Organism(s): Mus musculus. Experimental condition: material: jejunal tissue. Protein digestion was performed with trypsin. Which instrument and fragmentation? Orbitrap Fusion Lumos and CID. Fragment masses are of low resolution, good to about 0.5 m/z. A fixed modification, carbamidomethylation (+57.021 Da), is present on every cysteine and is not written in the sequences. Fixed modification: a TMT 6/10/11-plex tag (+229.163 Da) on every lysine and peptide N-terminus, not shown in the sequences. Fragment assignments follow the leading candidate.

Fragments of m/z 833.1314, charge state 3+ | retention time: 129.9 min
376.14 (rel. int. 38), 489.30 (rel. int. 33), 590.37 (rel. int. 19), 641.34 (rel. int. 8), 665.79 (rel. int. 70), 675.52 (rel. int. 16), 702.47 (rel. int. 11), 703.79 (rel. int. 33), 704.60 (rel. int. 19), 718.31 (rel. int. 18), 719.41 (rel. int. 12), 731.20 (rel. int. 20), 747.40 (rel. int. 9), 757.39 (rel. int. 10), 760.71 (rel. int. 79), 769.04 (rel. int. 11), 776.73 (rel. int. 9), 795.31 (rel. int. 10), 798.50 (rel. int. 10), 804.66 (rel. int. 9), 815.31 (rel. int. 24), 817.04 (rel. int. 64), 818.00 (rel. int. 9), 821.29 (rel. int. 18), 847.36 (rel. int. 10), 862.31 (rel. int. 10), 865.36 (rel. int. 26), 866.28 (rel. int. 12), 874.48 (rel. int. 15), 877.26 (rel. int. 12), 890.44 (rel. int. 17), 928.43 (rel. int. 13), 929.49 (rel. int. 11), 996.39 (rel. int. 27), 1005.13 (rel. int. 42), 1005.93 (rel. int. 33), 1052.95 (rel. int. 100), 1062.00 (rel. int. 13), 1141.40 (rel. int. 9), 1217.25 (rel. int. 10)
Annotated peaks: y1 +K = 376.14, y2 +L = 489.30, y3 +T = 590.37, y4 +Q = 718.31, y5 +F = 865.36, b6 = 877.26, b10 2+ = 675.52, b11 2+ +G = 703.79, b12 2+ +L = 760.71, b13 2+ +I = 817.04, b17 2+ = 1062.00, y5-H2O = 847.36, b14 2+ or y14 2+ = 890.44, y16 2+ or b16 2+ = 1005.13, y5 13C = 866.28
Best candidate: MQETSAPEFVGLIFQTLK
ID confidence: fairly high, 90%
Chemical formula: C109[13C]8H187N23[15N]2O32S
Precursor mass error: +0.8 ppm
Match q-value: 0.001
Organism: Mus musculus
Residues whose order the peaks leave open: M1-A6, P7-V10